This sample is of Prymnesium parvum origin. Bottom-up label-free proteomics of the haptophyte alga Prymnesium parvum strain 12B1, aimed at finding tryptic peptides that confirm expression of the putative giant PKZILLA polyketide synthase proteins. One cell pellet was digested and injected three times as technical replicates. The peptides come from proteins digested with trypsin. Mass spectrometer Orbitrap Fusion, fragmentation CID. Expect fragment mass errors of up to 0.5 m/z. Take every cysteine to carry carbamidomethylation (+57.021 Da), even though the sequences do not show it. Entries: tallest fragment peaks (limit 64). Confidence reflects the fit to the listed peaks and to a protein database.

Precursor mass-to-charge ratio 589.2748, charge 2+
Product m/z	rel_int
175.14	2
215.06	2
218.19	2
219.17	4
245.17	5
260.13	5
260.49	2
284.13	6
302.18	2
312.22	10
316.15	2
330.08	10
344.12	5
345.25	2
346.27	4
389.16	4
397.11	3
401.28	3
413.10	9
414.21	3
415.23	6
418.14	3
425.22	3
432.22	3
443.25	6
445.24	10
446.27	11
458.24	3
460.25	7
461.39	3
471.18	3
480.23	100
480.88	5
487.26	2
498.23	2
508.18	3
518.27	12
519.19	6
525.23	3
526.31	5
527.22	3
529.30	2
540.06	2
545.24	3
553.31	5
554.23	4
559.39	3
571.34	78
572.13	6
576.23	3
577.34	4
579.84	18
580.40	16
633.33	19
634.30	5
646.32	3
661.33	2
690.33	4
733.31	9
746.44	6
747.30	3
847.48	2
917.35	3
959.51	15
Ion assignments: 646.32 (y6) | 959.51 (y9 +PES) | 480.23 (y9^2) | 219.17 (b2 +FA) | 316.15 (b3 +P) | 917.35 (b9) | 330.08 (y3-H2O) | 445.24 (b4 or y4) | 733.31 (y7 or b7) | 580.40 (parent-H2O^2)
Best match: FAPESSNPSNK
Confidence in the match: very strong
PTMs: none; Formula: C50H76N14O19; Monoisotopic mass: 1176.5411 Da; Explained intensity: 35%; Bond coverage: 4 of 10; Organism: Prymnesium parvum; Precursor neutral mass: 1176.535 Da; Stretches of unproven order: F1-A2, E4-S5, S6-S9, N10-K11